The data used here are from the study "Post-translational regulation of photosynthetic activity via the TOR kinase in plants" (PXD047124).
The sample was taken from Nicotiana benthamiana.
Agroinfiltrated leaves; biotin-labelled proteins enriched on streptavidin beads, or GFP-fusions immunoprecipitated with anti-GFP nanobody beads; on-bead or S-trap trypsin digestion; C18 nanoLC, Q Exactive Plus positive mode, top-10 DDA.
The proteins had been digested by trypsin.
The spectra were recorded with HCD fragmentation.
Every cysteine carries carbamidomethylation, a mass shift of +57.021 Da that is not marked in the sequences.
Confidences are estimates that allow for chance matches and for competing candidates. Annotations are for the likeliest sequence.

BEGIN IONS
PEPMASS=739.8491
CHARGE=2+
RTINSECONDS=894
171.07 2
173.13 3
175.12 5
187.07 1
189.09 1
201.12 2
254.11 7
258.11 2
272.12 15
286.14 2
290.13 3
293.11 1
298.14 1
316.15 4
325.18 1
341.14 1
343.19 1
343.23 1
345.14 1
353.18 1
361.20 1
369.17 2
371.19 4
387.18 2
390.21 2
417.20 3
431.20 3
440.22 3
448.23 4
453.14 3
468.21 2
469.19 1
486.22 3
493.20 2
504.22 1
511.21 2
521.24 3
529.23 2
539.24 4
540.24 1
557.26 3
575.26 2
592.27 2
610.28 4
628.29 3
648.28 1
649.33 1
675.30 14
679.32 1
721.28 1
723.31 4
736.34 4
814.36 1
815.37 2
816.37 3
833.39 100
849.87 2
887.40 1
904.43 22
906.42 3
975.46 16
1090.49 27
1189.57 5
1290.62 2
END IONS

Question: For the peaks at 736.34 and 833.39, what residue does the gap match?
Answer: Difference 97.05, in line with proline (P) (residue mass 97.05).

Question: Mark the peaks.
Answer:
833.39: y9
1090.49: y12
904.43: y10
975.46: y11
272.12: b3-H2O
175.12: y1
1189.57: y13
371.19: b4-H2O
736.34: y8
417.20: y9++
557.26: b6-H2O
173.13: TV-CO internal
816.37: y9-NH3
290.13: b3
628.29: b7-H2O
486.22: b5-H2O
521.24: y5
201.12: TV internal
387.18: TVDA internal
815.37: y9-H2O
171.07: b2-H2O
1290.62: y14
390.21: y4
258.11: DAA internal
286.14: VDA internal
575.26: b6
679.32: y7
504.22: b5
189.09: b2
187.07: DA internal
887.40: b10

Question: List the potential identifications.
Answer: STTVDAAPGSAMGTGR
Probability correct: 99%
Other possibilities: none

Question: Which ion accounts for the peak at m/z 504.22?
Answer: The peak at m/z 504.22 belongs to b5, i.e. the first 5 residues (STTVD), charge 1+.

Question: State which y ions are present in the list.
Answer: y1, y4, y5, y7, y8, y9, y10, y11, y12, y13 and y14.

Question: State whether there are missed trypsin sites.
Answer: The peptide contains none.

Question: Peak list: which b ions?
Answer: b2, b3, b5, b6 and b10.